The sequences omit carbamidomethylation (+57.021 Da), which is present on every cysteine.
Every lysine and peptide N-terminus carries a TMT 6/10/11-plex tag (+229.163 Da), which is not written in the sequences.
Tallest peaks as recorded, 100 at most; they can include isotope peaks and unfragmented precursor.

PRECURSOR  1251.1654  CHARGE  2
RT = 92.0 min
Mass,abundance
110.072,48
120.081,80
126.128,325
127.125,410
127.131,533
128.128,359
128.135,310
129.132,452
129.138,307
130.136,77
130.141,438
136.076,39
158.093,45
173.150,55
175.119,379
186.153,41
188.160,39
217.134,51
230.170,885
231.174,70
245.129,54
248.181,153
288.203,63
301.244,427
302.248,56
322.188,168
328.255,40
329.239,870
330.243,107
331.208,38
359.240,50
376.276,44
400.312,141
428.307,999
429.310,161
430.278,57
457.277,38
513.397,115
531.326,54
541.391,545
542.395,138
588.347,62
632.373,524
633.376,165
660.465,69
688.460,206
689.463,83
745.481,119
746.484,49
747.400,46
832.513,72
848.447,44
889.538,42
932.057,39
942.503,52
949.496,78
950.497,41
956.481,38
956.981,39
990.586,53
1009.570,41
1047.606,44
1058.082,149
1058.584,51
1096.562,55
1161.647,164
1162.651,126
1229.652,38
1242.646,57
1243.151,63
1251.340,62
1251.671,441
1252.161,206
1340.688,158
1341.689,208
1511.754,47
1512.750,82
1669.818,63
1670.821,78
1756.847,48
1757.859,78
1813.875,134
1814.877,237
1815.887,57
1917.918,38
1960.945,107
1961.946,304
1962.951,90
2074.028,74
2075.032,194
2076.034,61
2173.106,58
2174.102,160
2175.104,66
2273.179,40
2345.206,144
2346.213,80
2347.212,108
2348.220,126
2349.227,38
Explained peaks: imm. F (120.081); reporter (126.128); reporter (127.125); reporter (127.131); reporter (128.128); reporter (128.135); reporter (129.132); reporter (129.138); reporter (130.136); reporter (130.141); y1-NH3 (158.093); y1 (175.119); internal-PF-CO (217.134); cleaved tag (230.170); cleaved tag isotope (231.174); internal-PF (245.129); y2 (288.203); a1 (301.244); a1 isotope (302.248); b1 (329.239); b1 isotope (330.243); y3 (359.240); a2 (400.312); b2 (428.307); b2 isotope (429.310); y4 (430.278); a3 (513.397); y5 (531.326); b3 (541.391); b3 isotope (542.395); y6 (632.373); y6 isotope (633.376); a4 (660.465); b4 (688.460); b4 isotope (689.463); b5 (745.481); b5 isotope (746.484); y7 (747.400); b6 (832.513); y8 (848.447); b7 (889.538); y9 (949.496); y9 isotope (950.497); b8 (990.586); b9 (1047.606); y10 (1096.562); b10 (1161.647); b10 isotope (1162.651); precursor-NH3++ (1242.646); precursor-NH3++ isotope (1243.151); y12 (1340.688); y12 isotope (1341.689); y14 (1511.754); y14 isotope (1512.750); y16 (1669.818); y16 isotope (1670.821); y17 (1756.847); y17 isotope (1757.859); y18 (1813.875); y18 isotope (1814.877); y18 2nd isotope (1815.887); y19 (1960.945); y20 (2074.028); y21 (2173.106)
Shortlist:
- VVIFGSGTGNPFFTTDTTAALR (prob. 0.99)
Mods: only the fixed ones; Molecular formula: C111[13C]4H178N27[15N]O34; Precursor mass error: -0.1 ppm; Explained intensity: 78%; Backbone bonds with an ion: 20 of 21; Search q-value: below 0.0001; Neutral mass: 2500.316 Da

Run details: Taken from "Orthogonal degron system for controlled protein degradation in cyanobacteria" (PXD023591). The sample was obtained from Synechococcus elongatus PCC 7942 = FACHB-805. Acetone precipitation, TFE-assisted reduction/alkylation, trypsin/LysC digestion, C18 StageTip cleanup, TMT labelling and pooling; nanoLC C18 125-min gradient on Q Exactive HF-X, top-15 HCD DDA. Experimental condition: strain: PCC 7942; method: TMT labelling, nanoLC-MS/MS Q Exactive HF-X, HCD DDA; mixed conditions: uninduced, 2 h induced, 4 h induced degron system (3 replicates each). For digestion, trypsin was used.